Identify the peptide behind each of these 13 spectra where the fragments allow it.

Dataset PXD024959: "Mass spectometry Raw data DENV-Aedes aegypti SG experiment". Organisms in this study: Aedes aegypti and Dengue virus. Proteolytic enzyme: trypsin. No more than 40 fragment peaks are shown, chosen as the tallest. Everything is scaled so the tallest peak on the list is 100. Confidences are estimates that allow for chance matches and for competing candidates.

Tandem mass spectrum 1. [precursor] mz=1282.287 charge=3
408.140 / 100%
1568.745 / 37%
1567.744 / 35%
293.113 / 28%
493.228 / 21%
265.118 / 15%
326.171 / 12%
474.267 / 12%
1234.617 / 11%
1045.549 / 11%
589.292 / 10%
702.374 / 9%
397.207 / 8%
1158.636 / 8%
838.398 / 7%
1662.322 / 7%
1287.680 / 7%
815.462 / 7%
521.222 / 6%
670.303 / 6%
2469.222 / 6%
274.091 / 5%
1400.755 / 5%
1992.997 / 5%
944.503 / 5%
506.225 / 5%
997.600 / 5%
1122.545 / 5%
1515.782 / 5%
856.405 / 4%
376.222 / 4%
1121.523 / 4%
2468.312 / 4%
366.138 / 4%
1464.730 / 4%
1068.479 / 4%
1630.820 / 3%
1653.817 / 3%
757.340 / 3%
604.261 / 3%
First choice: YEDIPVEATGDSVPQHINTFDDIELTEIIDNNVK selected as M+1, 90%
Peak assignments: b3 at 408.140, b2 at 293.113, a4 at 493.228, a2 at 265.118, int. DIP at 326.171, y4 at 474.267, y21++ at 1234.617, y9 at 1045.549, y5 at 589.292, y6 at 702.374, int. PVEA at 397.207, y10 at 1158.636, y30++ at 1662.322, y11 at 1287.680, y7 at 815.462, b4 at 521.222, y12 at 1400.755, y17 at 1992.997, y8 at 944.503, y13 at 1515.782, y14 at 1630.820, y30-NH3++ at 1653.817

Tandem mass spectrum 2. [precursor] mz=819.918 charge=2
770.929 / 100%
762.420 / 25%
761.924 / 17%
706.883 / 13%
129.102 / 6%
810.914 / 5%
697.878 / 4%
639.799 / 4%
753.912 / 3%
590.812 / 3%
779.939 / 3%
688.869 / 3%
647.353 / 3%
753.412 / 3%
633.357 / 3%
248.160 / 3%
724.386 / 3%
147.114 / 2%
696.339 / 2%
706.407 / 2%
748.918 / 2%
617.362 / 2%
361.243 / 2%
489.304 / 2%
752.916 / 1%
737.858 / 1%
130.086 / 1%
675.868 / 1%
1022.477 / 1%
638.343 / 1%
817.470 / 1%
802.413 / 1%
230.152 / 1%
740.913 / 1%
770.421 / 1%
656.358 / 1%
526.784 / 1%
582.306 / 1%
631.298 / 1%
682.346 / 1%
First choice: ERNRVS[Phospho]TVQQLTK, 95%
Peak assignments: p-H3PO4++ at 770.929, y1-H2O at 129.102, p-H2O++ at 810.914, b12-H3PO4++ at 697.878, b10++ at 639.799, b10-H3PO4++ at 590.812, b11-H3PO4++ at 647.353, y2 at 248.160, b6-H3PO4 at 724.386, y1 at 147.114, b11++ at 696.339, y12-H3PO4++ at 706.407, y5 at 617.362, y3 at 361.243, y4 at 489.304, b12-H2O++ at 737.858, y1-NH3 at 130.086, b8 at 1022.477, b5-NH3 at 638.343, y7 at 817.470, y2-H2O at 230.152, b9-H3PO4++ at 526.784

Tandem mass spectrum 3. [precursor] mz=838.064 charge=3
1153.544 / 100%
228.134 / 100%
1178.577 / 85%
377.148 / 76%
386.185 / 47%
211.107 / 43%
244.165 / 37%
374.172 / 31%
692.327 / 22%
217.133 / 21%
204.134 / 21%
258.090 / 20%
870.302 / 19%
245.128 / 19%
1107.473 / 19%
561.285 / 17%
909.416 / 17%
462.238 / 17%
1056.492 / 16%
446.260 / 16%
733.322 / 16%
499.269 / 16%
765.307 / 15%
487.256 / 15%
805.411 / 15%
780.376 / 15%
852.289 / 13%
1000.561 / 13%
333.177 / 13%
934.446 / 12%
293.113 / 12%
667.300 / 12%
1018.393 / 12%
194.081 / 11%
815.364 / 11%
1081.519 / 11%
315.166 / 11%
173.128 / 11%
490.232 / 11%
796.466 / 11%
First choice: VQYEGDGSPC[Carbamidomethyl]KIPFEIMDLEK[Carbamidomethyl], 35%; something unlisted, 65%
Peak assignments: b2 at 228.134, y9 at 1178.577, int. PC[Carbamidomethyl]K at 386.185, b2-NH3 at 211.107, b3-NH3 at 374.172, y5 at 692.327, y1 at 204.134, y4 at 561.285, y3 at 446.260, int. PFEIMD at 733.322, int. PC[Carbamidomethyl]KI at 499.269, int. IPFE at 487.256, y6 at 805.411, y2 at 333.177, y7 at 934.446, y8 at 1081.519, y2-H2O at 315.166

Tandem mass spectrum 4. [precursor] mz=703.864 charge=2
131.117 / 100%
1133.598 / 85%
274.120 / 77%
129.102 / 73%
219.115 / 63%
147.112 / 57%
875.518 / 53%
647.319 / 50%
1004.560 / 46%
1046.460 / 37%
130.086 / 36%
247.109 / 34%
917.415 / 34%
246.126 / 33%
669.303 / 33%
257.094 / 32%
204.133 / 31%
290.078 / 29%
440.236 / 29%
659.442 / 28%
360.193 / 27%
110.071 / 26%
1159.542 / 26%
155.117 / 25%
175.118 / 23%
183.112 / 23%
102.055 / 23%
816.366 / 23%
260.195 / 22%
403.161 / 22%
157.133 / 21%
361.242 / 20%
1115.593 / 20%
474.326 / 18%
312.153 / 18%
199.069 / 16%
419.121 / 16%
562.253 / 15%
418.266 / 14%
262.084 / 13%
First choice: LC[Carbamidomethyl]EESEK[Carbamidomethyl]LTLK, 75%; something unlisted, 25%
Peak assignments: y9 at 1133.598, b2 at 274.120, y1-H2O at 129.102, y1 at 147.112, y7 at 875.518, y10++ at 647.319, y8 at 1004.560, y1-NH3 at 130.086, a2 at 246.126, int. C[Carbamidomethyl]E at 290.078, y5 at 659.442, immonium E at 102.055, y2 at 260.195, b3 at 403.161, y3 at 361.242, y9-H2O at 1115.593, y4 at 474.326, int. C[Carbamidomethyl]EE at 419.121, int. C[Carbamidomethyl]E-CO at 262.084

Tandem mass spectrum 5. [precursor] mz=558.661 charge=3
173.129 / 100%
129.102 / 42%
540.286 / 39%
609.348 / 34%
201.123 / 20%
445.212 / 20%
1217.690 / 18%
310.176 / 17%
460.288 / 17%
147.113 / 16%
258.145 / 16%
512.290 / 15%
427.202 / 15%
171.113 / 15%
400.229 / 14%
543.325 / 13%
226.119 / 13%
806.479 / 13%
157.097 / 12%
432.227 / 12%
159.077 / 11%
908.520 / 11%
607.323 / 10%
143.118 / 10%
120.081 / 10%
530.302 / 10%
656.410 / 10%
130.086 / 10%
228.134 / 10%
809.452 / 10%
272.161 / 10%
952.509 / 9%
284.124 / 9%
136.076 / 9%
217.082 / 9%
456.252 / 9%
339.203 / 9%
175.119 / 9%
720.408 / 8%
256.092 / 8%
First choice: SLGVVPADKGIQVVYK selected as M+1, 90%
Peak assignments: a2 at 173.129, y1-H2O at 129.102, y11++ at 609.348, b2 at 201.123, y11 at 1217.690, y2 at 310.176, y1 at 147.113, b3 at 258.145, int. LG at 171.113, y7 at 806.479, int. GV at 157.097, int. LG-CO at 143.118, y1-NH3 at 130.086, int. QV at 228.134, int. PAD at 284.124, immonium Y at 136.076, b4-H2O at 339.203

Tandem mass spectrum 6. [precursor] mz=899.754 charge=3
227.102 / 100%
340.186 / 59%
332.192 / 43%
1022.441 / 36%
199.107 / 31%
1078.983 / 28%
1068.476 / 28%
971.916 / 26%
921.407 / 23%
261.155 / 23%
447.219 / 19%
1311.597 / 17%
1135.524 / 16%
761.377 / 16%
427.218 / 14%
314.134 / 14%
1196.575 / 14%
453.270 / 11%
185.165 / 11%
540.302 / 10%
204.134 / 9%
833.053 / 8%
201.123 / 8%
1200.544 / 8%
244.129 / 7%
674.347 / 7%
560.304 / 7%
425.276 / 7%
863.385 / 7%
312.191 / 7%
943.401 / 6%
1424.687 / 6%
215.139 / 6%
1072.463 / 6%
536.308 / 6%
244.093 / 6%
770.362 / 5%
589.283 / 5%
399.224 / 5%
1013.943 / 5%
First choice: LSPEILTGC[Carbamidomethyl]ADDIDKFC[Carbamidomethyl]SNLDAGGK selected as M+1, 99%
Peak assignments: int. PE at 227.102, int. PEI at 340.186, y4 at 332.192, y19++ at 1022.441, int. PE-CO at 199.107, y20++ at 1078.983, y10 at 1068.476, y18++ at 971.916, y9 at 921.407, y3 at 261.155, y5 at 447.219, y12 at 1311.597, y21++ at 1135.524, y8 at 761.377, b4 at 427.218, int. SPE at 314.134, y11 at 1196.575, int. PEIL at 453.270, b5 at 540.302, y2 at 204.134, b2 at 201.123, y3-NH3 at 244.129, y7 at 674.347, y6 at 560.304, y16++ at 863.385, y17++ at 943.401, y13 at 1424.687, int. LT at 215.139, int. DAG at 244.093, y14++ at 770.362, a4 at 399.224

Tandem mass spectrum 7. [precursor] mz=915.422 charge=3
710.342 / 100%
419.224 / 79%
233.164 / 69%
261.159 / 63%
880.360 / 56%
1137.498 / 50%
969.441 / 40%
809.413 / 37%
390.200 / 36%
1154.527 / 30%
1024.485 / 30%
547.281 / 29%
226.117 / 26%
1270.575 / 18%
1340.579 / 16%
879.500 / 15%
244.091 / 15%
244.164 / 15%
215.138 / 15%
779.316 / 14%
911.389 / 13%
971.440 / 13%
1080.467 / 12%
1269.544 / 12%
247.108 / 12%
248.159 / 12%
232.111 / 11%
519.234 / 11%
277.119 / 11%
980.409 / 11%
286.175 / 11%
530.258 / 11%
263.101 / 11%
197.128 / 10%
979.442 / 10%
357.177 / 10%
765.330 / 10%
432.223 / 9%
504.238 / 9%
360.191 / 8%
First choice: LFEMFDQLYTLADGQC[Carbamidomethyl]VYQGNTK selected as M+3, 90%
Peak assignments: y6 at 710.342, y4 at 419.224, a2 at 233.164, b2 at 261.159, y10-NH3 at 1137.498, y8 at 969.441, y7 at 809.413, b3 at 390.200, y10 at 1154.527, b8 at 1024.485, y5 at 547.281, b10-H2O at 1270.575, y12 at 1340.579, int. DQ at 244.091, int. TL at 215.138, b7 at 911.389, y17-NH3++ at 971.440, y9-NH3 at 1080.467, y11 at 1269.544, y2 at 248.159, int. FE at 277.119, int. TLA at 286.175, y5-NH3 at 530.258, int. FD at 263.101, int. TL-H2O at 197.128, int. DQL at 357.177, b6-H2O at 765.330

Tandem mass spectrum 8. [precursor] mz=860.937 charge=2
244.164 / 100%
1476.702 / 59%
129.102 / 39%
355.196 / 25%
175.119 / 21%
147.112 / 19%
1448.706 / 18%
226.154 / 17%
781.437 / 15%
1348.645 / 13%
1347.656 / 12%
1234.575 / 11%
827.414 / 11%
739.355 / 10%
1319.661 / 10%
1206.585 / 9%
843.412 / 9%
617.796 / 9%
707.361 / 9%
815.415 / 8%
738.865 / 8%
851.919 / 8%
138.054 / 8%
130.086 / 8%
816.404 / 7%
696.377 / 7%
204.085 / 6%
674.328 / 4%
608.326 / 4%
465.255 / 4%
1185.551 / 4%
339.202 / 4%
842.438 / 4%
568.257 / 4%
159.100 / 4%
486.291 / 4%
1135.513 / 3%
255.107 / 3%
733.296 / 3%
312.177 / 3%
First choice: KYC[Carbamidomethyl]VRPNC[Carbamidomethyl]GVLEPK selected as M+1, 90%
Peak assignments: y2 at 244.164, b12 at 1476.702, y1-H2O at 129.102, y3-H2O at 355.196, y1 at 147.112, a12 at 1448.706, y2-H2O at 226.154, b11 at 1347.656, b10 at 1234.575, a11 at 1319.661, a10 at 1206.585, b10++ at 617.796, b5 at 707.361, b12++ at 738.865, p-NH3++ at 851.919, y1-NH3 at 130.086, b11++ at 674.328, b9++ at 568.257, y4 at 486.291, b9 at 1135.513

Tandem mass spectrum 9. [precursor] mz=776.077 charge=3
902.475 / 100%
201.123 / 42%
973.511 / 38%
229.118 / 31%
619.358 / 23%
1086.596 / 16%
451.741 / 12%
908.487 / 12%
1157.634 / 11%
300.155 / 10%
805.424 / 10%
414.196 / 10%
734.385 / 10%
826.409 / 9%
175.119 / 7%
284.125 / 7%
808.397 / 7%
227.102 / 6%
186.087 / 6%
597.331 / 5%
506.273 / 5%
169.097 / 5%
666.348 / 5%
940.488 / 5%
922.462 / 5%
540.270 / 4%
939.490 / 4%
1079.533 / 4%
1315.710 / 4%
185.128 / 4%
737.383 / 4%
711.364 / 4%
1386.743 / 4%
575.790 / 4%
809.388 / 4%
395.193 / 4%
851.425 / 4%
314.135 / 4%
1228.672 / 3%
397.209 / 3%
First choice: DIANPESVLASAAIAPADLSMIR selected as M+1, 99%
Peak assignments: y8 at 902.475, a2 at 201.123, y9 at 973.511, b2 at 229.118, y5 at 619.358, y10 at 1086.596, y8++ at 451.741, y11 at 1157.634, b3 at 300.155, y7 at 805.424, b4 at 414.196, y6 at 734.385, y1 at 175.119, int. PAD at 284.125, int. PE at 227.102, int. AN at 186.087, y4 at 506.273, int. AP at 169.097, b11-H2O at 1079.533, y13 at 1315.710, int. IA at 185.128, y14 at 1386.743, int. PES at 314.135, y12 at 1228.672, int. PADL at 397.209

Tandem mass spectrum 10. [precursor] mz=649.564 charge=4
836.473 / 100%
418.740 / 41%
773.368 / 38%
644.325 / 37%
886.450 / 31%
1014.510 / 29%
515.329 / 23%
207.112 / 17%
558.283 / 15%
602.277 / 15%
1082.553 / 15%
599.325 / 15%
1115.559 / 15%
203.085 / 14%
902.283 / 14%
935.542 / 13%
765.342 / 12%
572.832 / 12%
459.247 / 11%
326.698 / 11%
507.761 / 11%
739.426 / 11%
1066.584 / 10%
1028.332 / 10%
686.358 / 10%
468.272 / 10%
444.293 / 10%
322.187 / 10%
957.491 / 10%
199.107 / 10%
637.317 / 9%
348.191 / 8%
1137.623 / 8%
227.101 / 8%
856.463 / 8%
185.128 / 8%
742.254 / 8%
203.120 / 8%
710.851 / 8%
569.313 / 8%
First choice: [Carbamidomethyl]-KSVDDYQEC[Carbamidomethyl]YLAMVPSHAVVAR, 15%; K[Carbamidomethyl]SVDDYQEC[Carbamidomethyl]YLAMVPSHAVVAR, 10%; KSVDD[Carbamidomethyl]YQEC[Carbamidomethyl]YLAMVPSHAVVAR, 5%; KSVD[Carbamidomethyl]DYQEC[Carbamidomethyl]YLAMVPSHAVVAR, 5%; something unlisted, 65%
The site of the modification is ambiguous.
Peak assignments under the best match: y8 at 836.473, y8++ at 418.740, y5 at 515.329, b5 at 602.277, int. AM at 203.085, y9 at 935.542, b6 at 765.342, y6++ at 326.698, y7 at 739.426, y10 at 1066.584, y9++ at 468.272, y4 at 444.293, int. YLA at 348.191, y11 at 1137.623, int. LA at 185.128, y11++ at 569.313

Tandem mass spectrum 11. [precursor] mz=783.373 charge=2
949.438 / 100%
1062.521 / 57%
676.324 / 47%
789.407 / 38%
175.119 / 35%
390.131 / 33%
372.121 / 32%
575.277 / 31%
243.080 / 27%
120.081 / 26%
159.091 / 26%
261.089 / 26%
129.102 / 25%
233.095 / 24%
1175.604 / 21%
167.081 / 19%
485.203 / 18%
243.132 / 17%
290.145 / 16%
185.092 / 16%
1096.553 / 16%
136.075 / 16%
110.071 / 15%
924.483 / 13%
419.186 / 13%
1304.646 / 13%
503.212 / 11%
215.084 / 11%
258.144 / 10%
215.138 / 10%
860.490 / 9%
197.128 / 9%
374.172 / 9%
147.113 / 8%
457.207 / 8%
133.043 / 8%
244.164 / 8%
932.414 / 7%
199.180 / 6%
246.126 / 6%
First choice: EMELLC[Carbamidomethyl]LTGVEDR selected as M+1, 99%
Peak assignments: y8 at 949.438, y9 at 1062.521, y6 at 676.324, y7 at 789.407, y1 at 175.119, b3 at 390.131, b3-H2O at 372.121, y5 at 575.277, b2-H2O at 243.080, b2 at 261.089, a2 at 233.095, y10 at 1175.604, b4-H2O at 485.203, int. EL at 243.132, y2 at 290.145, y3 at 419.186, y11 at 1304.646, b4 at 503.212, int. TGV at 258.144, int. LT at 215.138, int. LT-H2O at 197.128, int. MEL at 374.172, immonium C(cam) at 133.043, y8-NH3 at 932.414

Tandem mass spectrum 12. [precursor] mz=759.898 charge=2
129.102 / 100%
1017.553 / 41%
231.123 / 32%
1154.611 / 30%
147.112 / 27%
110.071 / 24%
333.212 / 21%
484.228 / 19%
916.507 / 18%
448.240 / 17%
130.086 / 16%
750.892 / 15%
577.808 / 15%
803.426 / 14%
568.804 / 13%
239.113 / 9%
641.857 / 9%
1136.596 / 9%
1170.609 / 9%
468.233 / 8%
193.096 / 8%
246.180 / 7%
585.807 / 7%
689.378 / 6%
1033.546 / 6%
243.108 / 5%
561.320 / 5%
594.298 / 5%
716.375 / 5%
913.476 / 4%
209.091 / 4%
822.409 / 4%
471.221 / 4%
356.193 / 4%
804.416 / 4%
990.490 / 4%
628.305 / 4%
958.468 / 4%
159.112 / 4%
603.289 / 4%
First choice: unknown

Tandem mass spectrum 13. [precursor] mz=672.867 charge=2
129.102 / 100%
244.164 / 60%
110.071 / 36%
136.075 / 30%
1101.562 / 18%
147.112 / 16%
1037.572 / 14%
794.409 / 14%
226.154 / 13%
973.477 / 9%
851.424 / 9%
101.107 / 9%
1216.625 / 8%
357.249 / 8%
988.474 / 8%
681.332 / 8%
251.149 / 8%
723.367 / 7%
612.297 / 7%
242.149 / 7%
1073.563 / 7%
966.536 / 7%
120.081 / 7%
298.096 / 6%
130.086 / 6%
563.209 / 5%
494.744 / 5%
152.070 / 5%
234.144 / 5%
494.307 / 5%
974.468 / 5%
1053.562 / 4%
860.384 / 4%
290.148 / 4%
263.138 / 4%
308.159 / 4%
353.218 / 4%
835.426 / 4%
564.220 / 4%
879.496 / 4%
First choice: not identified